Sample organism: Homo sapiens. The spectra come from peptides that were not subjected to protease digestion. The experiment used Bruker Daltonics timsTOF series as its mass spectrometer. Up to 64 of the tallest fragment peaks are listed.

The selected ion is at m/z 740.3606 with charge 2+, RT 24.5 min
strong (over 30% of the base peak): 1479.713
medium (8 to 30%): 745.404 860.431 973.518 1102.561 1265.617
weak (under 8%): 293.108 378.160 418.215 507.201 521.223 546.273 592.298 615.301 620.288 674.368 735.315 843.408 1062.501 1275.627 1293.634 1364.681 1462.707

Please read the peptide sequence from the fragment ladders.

Precursor (2+) at m/z 740.3606: neutral mass 1478.707 Da.

y ions read from the C-terminal end; the starting point is water plus a proton (19.018):
y? 418.215: +399.197 = a stretch that the mass alone does not identify
y? 546.273: +128.058 = Q
y? 674.368: +128.095 = K
y? 745.404: +71.036 = A
y? 860.431: +115.027 = D
y? 973.518: +113.087 = L/I
y? 1102.561: +129.043 = E
y? 1265.617: +163.056 = Y
y? 1364.681: +99.064 = V
Subtract the last y ion from the whole peptide (MH+): 115.03 = D

b series, reading in from the N-terminus, initial value a proton (1.007):
b? 378.160: +377.153 = a stretch that the mass alone does not identify
b? 507.201: +129.041 = E
b? 620.288: +113.087 = L/I
b? 735.315: +115.027 = D
b? 1062.501: +327.186 = a stretch that the mass alone does not identify
b? 1275.627: +213.126 = a gap that could be G + R, or N + V
Delta (MH+ - H2O - last b): 186.08 = W

Result: DVYELDAKQ[gap 213.126]W, incomplete where a mass is shown. L = Leu or Ile.

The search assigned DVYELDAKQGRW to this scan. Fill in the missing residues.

213.126 Da is GR, whose residues add up to 213.123.
The peptide's calculated mass is 1478.715 Da.

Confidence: high, 99%
Peak annotations:
| m/z | ion |
|---|---|
| 418.22 | y3 +GRW |
| 546.27 | y4 +Q |
| 674.37 | y5 +K |
| 745.40 | y6 +A |
| 860.43 | y7 +D |
| 973.52 | y8 +L |
| 1102.56 | y9 +E |
| 1265.62 | y10 +Y |
| 1364.68 | y11 +V |
| 378.16 | b3 +DVY |
| 507.20 | b4 +E |
| 620.29 | b5 +L |
| 735.32 | b6 +D |
| 1062.50 | b9 +AKQ |
| 1275.63 | b11 +GR |
| 843.41 | y7-NH3 |
| 592.30 | a5 |
| 1479.71 | parent |
| 293.11 | YE internal |
| 521.22 | YELD internal |